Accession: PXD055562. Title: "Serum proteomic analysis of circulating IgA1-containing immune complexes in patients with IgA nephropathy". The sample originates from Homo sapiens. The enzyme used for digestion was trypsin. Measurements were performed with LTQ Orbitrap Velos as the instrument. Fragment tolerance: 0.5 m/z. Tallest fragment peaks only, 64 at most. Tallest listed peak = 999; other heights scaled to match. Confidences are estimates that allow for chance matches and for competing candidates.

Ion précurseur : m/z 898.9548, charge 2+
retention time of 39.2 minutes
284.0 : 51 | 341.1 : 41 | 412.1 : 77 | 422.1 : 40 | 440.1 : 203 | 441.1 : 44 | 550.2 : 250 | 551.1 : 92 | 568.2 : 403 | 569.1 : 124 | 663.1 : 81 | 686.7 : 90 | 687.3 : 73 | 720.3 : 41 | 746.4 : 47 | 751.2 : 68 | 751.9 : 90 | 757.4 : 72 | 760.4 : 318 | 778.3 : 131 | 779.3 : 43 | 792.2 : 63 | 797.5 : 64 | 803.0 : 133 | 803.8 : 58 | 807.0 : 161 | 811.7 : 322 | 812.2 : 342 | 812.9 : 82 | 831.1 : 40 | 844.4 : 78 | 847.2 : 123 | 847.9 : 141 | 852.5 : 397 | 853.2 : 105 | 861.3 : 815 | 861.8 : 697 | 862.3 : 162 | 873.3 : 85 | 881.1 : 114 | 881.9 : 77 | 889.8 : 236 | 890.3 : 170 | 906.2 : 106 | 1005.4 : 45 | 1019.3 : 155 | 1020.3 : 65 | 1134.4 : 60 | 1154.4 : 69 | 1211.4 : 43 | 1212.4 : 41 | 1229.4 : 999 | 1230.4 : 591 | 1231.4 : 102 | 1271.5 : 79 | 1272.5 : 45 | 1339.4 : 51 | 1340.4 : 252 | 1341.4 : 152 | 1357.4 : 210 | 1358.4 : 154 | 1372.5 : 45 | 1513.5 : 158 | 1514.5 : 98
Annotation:
* 663.1 = y6
* 792.2 = y7
* 906.2 = y8
* 1019.3 = y9
* 1229.4 = y11
* 1357.4 = y12
* 1513.5 = y14
* 757.4 = y14^2
* 807.0 = y15^2
* 284.0 = b3
* 341.1 = b4
* 440.1 = b5
* 568.2 = b6
* 778.3 = b8
* 1005.4 = b10
* 1134.4 = b11
* 1271.5 = b12
* 1372.5 = b13
* 686.7 = b13^2
* 760.4 = b14^2
* 812.2 = b15^2
* 861.3 = b16^2
* 1211.4 = y11-18
* 1339.4 = y12-18
* 1340.4 = y12-17
* 422.1 = b5-18
* 550.2 = b6-18
* 873.3 = b9-18
* 412.1 = a5
* 889.8 = precursor-18^2
* 441.1 = b5 isotope
* 569.1 = b6 isotope
* 779.3 = b8 isotope
* 1020.3 = y9 isotope
* 1230.4 = y11 isotope
* 1272.5 = b12 isotope
* 1341.4 = y12-17 isotope
* 1358.4 = y12 isotope
* 1514.5 = y14 isotope
Candidate sequences:
  SPVGVQPILNEHTFCVG [confident]
Chemical formula: C80H125N21O24S; Calculated monoisotopic mass: 1795.8927 Da; Share of listed intensity explained: 67%; Cleavages seen: 14 of 16; Source protein: Haptoglobin-related protein (HPR, P00739); Position in protein: 268-284; Organism: Homo sapiens; Order not fixed by the main ion series: S1-P2, P7-I8